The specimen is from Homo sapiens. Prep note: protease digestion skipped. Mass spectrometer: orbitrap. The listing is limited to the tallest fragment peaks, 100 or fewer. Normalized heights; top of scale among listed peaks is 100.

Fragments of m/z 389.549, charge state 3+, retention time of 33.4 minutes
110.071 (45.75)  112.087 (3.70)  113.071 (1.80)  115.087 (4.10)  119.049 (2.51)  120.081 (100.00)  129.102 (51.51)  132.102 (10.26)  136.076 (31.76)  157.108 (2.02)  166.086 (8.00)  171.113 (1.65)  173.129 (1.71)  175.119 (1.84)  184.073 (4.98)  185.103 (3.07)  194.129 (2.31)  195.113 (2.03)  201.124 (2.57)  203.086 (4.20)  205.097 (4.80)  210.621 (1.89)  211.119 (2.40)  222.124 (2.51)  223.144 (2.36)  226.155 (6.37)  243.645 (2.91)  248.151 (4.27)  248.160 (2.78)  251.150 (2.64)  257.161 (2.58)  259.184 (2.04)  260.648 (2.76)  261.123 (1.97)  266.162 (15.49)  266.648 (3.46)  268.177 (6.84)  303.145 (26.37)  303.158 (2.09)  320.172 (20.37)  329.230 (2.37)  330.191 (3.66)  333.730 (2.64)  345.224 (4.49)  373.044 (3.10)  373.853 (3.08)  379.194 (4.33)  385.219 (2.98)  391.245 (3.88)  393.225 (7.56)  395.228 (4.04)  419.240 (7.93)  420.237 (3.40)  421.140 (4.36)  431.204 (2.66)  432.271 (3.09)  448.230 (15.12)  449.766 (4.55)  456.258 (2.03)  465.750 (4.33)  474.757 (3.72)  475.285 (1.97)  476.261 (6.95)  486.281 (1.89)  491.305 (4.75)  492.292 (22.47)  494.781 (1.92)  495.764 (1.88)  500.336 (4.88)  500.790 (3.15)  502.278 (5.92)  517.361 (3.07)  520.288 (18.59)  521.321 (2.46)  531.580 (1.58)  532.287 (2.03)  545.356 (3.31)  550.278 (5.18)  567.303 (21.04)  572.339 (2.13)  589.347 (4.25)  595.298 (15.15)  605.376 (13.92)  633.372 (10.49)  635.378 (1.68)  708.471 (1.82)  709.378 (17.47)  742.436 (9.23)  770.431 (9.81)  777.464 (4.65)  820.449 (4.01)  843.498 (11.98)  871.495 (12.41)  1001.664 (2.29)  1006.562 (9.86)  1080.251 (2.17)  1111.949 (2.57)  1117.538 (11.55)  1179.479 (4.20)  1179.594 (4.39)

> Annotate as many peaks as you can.
immonium R-NH3 = 112.087, immonium F = 120.081, y1 = 132.102, immonium Y = 136.076, y2-H2O = 201.124, b2-NH3 = 303.145, b2 = 320.172, a3 = 420.237, b3-NH3 = 431.204, b3 = 448.230, b7-H2O^2 = 465.750, b7^2 = 474.757, y4 = 475.285, a4 = 567.303, y5 = 572.339, b4 = 595.298, b6 = 820.449

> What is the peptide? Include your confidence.
YRQFPKQSL [0.99]
Looks chimeric with: YRVTIHKTF [z=3] - y1 = 166.086, y3 = 395.228, b3 = 419.240, b4 = 520.288, y4 = 532.287, b5 = 633.372, b6 = 770.431